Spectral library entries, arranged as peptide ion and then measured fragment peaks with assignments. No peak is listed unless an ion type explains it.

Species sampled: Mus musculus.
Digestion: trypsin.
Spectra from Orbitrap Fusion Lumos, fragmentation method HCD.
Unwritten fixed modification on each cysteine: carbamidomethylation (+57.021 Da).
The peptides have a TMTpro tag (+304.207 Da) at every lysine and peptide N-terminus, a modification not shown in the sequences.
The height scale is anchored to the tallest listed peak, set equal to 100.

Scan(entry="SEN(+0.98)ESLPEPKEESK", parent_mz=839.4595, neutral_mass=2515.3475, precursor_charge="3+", mz_array=[776.447, 852.386, 663.900, 965.474, 663.401, 636.316, 765.361, 1191.570, 947.465, 305.213, 833.790, 538.351, 796.435, 937.480], intensity_array=[100, 84, 84, 83, 78, 68, 41, 41, 40, 36, 32, 27, 27, 25], ann=["y8++", "b5", "y6++ 13C", "b6", "y6++", "b3", "b4", "b8", "b6-H2O", "whole tag", "p-NH3+++", "y2", "y4", "a6"])
Match probability: 95%

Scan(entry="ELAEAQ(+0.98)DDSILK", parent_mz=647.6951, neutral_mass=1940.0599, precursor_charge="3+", mz_array=[451.320, 564.404, 747.422, 818.459, 618.379, 1246.575, 305.215, 547.341, 947.502, 434.258, 1177.554, 677.489, 1264.588, 102.055, 316.114, 300.082, 764.521, 431.142, 546.394, 318.094, 719.423], intensity_array=[100, 91, 52, 25, 23, 20, 20, 15, 14, 9, 8, 8, 7, 7, 5, 5, 4, 3, 3, 3, 3], ann=["y1", "y2", "b4", "b5", "b3", "b9-H2O", "whole tag", "b2", "b6", "b1", "b8", "y3", "b9", "imm. E", "internal-AQ(+0.98)D", "internal-DDS-H2O", "y4", "internal-AQ(+0.98)DD", "y2-H2O", "internal-DDS", "a4"])
Match probability: 99%